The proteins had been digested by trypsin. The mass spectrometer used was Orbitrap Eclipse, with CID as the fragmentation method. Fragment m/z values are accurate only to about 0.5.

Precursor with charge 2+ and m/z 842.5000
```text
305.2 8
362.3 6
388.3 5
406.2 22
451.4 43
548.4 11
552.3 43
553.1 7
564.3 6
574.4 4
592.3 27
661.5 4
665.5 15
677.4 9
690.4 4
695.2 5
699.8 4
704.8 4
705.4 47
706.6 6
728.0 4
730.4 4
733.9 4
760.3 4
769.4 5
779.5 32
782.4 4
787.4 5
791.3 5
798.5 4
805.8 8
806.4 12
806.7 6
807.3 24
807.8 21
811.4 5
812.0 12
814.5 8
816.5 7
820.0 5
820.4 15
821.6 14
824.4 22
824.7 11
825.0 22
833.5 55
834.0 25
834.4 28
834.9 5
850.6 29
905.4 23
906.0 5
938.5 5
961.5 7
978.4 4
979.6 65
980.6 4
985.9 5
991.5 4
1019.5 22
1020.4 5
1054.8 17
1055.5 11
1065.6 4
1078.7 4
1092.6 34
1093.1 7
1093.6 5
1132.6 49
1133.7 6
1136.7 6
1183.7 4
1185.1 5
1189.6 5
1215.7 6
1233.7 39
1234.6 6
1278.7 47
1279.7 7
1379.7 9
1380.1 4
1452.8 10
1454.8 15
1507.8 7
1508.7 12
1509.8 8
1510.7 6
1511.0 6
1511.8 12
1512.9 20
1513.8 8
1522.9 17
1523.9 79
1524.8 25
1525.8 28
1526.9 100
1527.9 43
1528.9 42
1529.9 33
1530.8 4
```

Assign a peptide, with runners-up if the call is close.
1) [TMTpro]-TWIEANLTK[TMTpro]: very high

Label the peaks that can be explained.
406.2 → b1
451.4 → y1
552.3 → y2
564.3 → a2
574.4 → b2-H2O
592.3 → b2
665.5 → y3
677.4 → a3
705.4 → b3
706.6 → b3 isotope
779.5 → y4
816.5 → b4-H2O
833.5 → p-H2O^2
850.6 → y5
905.4 → b5
961.5 → y6-H2O
979.6 → y6
980.6 → y6 isotope
1019.5 → b6
1020.4 → b6 isotope
1092.6 → y7
1132.6 → b7
1133.7 → b7 isotope
1215.7 → b8-H2O
1233.7 → b8
1234.6 → b8 isotope
1278.7 → y8
1279.7 → y8 isotope

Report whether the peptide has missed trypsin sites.
None were missed.

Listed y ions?
y1, y2, y3, y4, y5, y6, y7 and y8.